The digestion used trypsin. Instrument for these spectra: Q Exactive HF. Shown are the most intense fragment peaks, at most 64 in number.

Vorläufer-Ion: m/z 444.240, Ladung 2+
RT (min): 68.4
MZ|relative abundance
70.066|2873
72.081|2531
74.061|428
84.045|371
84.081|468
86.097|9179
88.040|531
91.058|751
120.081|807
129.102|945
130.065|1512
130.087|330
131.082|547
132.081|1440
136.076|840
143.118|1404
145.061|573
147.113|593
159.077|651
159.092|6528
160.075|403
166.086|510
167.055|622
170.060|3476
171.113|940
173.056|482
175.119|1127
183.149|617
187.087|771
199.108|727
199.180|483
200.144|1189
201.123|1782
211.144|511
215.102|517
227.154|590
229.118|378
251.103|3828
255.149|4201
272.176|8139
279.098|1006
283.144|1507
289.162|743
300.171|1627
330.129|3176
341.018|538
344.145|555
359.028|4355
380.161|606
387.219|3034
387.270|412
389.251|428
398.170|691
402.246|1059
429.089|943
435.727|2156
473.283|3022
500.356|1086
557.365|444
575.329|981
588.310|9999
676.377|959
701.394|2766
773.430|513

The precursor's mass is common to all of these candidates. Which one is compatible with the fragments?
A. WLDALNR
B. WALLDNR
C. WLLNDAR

Answer: A
Matches (b and y ions) = 7 for A, 3 for B and 4 for C.

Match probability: 0.99
Fragment annotation: 175.119: y1, 289.162: y2, 402.246: y3, 473.283: y4, 588.310: y5, 701.394: y6, 300.171: b2, 272.176: a2, 435.727: p-NH3++, 201.123: LD-CO internal, 229.118: LD internal, 86.097: immonium L/I, 88.040: immonium D, 159.092: immonium W
Looks chimeric with: IPTWITR, 2+, precursor 443.76. Ions: 211.144: b2, 389.251: y3, 575.329: y4, 676.377: y5, 773.430: y6